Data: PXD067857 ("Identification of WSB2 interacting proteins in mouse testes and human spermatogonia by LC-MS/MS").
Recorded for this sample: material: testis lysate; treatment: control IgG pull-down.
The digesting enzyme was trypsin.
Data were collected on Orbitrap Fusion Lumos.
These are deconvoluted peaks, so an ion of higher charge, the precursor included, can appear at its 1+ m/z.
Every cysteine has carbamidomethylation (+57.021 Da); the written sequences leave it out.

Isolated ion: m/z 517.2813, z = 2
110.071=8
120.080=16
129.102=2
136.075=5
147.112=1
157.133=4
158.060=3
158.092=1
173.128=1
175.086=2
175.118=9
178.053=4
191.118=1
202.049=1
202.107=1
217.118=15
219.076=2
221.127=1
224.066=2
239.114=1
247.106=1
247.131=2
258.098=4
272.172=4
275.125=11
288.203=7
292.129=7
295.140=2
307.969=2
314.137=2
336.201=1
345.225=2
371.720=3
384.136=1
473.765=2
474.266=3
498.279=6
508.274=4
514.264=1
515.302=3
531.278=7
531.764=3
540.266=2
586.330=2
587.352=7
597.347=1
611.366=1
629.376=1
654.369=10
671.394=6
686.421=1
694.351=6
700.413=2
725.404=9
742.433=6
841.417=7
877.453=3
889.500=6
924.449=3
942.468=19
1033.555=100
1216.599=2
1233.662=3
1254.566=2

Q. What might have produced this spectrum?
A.
  SGFAGVSRPR (prob. 99%)

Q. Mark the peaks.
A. 1033.56 precursor, 120.08 immonium F, 654.37 y6-17, 725.40 y7-17, 175.12 y1, 292.13 b3, 498.28 y4-17, 742.43 y7, 671.39 y6, 889.50 y8, 508.27 precursor-18^2+, 272.17 y2, 515.30 y4, 371.72 y7^2+, 474.27 y9^2+ M+1, 473.77 y9^2+, 158.09 y1-17, 597.35 y5-17, 336.20 y6^2+

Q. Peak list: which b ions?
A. b3.

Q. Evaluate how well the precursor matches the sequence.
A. Theory gives m/z 517.2805; the error is then +1.5 ppm.